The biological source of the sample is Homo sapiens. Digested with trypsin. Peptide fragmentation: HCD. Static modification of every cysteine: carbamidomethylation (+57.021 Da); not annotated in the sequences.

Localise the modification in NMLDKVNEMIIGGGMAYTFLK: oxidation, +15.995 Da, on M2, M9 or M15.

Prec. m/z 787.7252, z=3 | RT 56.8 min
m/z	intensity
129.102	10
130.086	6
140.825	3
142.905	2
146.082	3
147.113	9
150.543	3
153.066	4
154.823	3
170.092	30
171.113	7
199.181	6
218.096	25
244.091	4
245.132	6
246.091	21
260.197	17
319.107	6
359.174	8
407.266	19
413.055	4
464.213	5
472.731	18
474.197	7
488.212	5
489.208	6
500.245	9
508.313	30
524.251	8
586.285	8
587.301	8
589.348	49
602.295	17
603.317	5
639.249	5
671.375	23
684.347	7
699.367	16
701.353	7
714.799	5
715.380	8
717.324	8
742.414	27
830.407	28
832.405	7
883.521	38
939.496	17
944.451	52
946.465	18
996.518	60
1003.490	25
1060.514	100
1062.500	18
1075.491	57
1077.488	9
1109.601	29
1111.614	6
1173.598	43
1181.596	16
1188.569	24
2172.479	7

y10 at 1060.514, b9 at 1075.491 and y11 at 1173.598: consistent with M15, not with M9. ion(s): b8 at 944.451, y10 at 1060.514 and b9 at 1075.491 | fits: M15 | does not fit: M2. The modification is assigned to M15: NMLDKVNEMIIGGGM(ox)AYTFLK.

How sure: 0.98
Peak annotations:
mz,ion
147.113,y1
260.197,y2
407.266,y3
508.313,y4
671.375,y5
742.414,y6
946.465,y8
1003.490,y9
1060.514,y10
1173.598,y11
587.301,y11 2+
246.091,b2
359.174,b3
474.197,b4
602.295,b5
944.451,b8
472.731,b8 2+
1075.491,b9
1188.569,b10
129.102,y1-H2O
130.086,y1-NH3
939.496,y9-CH4SO
996.518,y10-CH4SO
1109.601,y11-CH4SO
684.347,b6-NH3
464.213,b8-NH3 2+
586.285,b10-NH3 2+
218.096,a2
171.113,IG internal
244.091,NE internal
245.132,ML internal
319.107,GGGM(ox) internal